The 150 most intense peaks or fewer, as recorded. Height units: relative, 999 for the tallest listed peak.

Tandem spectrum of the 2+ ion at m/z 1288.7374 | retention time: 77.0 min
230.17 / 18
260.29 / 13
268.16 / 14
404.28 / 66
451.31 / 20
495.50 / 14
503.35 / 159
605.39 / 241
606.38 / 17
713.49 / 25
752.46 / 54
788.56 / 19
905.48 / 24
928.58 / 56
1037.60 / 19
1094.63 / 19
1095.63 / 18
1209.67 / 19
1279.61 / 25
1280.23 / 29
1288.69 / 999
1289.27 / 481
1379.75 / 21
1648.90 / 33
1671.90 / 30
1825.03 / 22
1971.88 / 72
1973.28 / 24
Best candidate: (+304.21)-VVPINTPTAAVDQTLFPGK(+304.21)
Estimated probability: 0.99
Modified residues: a TMTpro tag on the N-terminus and a TMTpro tag on K19
Molecular formula: C106[13C]14H196N24[15N]4O33
Calculated monoisotopic mass: 2575.4871 Da
Precursor mass error: -10.4 ppm
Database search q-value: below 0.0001
Protein: tRNA (34-2'-O)-methyltransferase regulator WDR6 (WDR6, Q9NNW5)
Taxon: Homo sapiens
Observed mass: 2575.460 Da
Order not shown by the fragments: P3-I4, N5-T6, P7-A9, A10-V11, Q13-L15, P17-G18
Peaks accounted for:
ion	m/z
b1	404.28
y1	451.31
b2	503.35
y3	605.39
b4	713.49
y4	752.46
b6	928.58
y17++	1037.60
y7	1094.63
y7 isotope	1095.63
y8	1209.67
precursor-NH3++	1280.23
y10	1379.75
y13	1648.90
b15	1825.03

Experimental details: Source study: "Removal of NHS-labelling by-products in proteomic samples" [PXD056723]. The study's record names Homo sapiens and Bos taurus. Sample conditions: strain: Expi293; material: cell line tryptic peptides; treatment: Tris quench. The proteins underwent trypsin digestion. Instrument: Orbitrap Ascend, HCD.